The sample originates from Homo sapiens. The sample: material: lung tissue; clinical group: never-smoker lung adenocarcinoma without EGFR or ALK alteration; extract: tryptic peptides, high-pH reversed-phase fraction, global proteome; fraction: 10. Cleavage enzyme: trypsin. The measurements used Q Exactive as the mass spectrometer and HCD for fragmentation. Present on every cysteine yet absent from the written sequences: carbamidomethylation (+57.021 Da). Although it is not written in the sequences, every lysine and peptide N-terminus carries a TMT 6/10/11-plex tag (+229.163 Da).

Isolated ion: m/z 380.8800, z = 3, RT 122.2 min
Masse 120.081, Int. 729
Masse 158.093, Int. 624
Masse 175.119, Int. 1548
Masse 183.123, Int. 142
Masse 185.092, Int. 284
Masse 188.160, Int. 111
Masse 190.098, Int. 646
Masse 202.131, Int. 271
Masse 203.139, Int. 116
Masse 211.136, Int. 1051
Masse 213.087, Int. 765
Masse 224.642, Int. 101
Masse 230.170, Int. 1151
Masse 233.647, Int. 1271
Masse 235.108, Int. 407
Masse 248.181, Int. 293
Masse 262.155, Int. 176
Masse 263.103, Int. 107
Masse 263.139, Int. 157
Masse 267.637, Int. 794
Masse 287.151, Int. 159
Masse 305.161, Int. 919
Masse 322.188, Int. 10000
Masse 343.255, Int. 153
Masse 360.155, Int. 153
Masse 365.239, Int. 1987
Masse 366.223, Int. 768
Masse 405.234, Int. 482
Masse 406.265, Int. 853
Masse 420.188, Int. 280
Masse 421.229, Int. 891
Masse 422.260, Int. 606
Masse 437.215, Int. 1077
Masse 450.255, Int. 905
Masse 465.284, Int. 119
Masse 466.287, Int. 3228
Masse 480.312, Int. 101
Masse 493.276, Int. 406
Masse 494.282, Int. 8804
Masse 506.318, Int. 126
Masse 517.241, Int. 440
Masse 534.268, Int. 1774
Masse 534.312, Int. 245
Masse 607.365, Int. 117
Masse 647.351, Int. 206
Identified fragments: 322.188 y2 | 494.282 b2 | 466.287 a2 | 534.268 y4 | 175.119 y1 | 230.170 tag ion | 437.215 y3 | 305.161 y2-NH3 | 267.637 y4++ | 213.087 int PD | 120.081 imm. F | 158.093 y1-NH3 | 517.241 y4-NH3 | 235.108 int DF-CO | 185.092 int PD-CO | 420.188 y3-NH3 | 647.351 y5 | 360.155 int PDF | 607.365 b3 | 263.103 int DF
Sequences that fit:
1. TYLPDFR | 99%
Modified residues: only the fixed ones
Chemical formula: C51[13C]4H82N11[15N]O14
Bond coverage: 5 of 6
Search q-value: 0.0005
Protein: GDP-L-fucose synthase (GFUS, Q13630)
Location: 291-297
Organism: Homo sapiens
Residues the ladder does not order: T1-Y2